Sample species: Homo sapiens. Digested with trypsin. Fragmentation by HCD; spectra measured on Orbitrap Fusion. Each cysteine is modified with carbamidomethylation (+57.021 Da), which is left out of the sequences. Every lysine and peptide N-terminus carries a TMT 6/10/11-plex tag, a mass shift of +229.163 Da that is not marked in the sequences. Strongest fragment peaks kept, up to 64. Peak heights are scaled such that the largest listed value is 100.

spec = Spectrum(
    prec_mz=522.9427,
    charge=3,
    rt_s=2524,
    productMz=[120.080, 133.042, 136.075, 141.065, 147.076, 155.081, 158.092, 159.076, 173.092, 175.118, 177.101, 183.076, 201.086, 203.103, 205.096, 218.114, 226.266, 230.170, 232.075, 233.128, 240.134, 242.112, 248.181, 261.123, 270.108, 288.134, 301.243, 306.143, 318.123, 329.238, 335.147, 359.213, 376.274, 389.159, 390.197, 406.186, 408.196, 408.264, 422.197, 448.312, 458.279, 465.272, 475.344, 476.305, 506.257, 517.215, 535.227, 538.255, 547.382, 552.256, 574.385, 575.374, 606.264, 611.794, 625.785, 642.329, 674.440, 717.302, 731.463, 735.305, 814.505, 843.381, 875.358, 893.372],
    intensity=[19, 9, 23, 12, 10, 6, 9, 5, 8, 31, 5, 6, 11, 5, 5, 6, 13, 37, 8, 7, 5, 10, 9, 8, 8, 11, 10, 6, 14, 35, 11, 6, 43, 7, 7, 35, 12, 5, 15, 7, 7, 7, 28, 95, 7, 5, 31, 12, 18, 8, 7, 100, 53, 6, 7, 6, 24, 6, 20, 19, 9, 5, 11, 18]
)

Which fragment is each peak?
| m/z | ion |
|---|---|
| 175.118 | y(1) |
| 335.147 | y(2) |
| 406.186 | y(3) |
| 535.227 | y(4) |
| 606.264 | y(5) |
| 735.305 | y(6) |
| 893.372 | y(8) |
| 329.238 | b(1) |
| 476.305 | b(2) |
| 575.374 | b(3) |
| 674.440 | b(4) |
| 731.463 | b(5) |
| 158.092 | y(1)-NH3 |
| 318.123 | y(2)-NH3 |
| 389.159 | y(3)-NH3 |
| 517.215 | y(4)-H2O |
| 717.302 | y(6)-H2O |
| 875.358 | y(8)-H2O |
| 814.505 | b(6)-H2O |
| 301.243 | a(1) |
| 448.312 | a(2) |
| 547.382 | a(3) |
| 141.065 | int(GT-H2O) |
| 159.076 | int(GT) |
| 173.092 | int(EA-CO) |
| 183.076 | int(EA-H2O) |
| 201.086 | int(EA) |
| 232.075 | int(AC) |
| 120.080 | F immonium |
| 133.042 | C(cam) immonium |
| 230.170 | tag ion |

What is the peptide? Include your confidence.
VFVVGTEAEACR, secure, 99%

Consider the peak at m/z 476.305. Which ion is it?
The signal at m/z 476.305 is annotated b(2): the first 2 residues (VF), charge 1+.

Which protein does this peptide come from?
Splicing factor, arginine/serine-rich 19 (SCAF1, Q9H7N4), residues 352 to 363.

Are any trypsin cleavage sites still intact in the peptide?
The peptide contains none.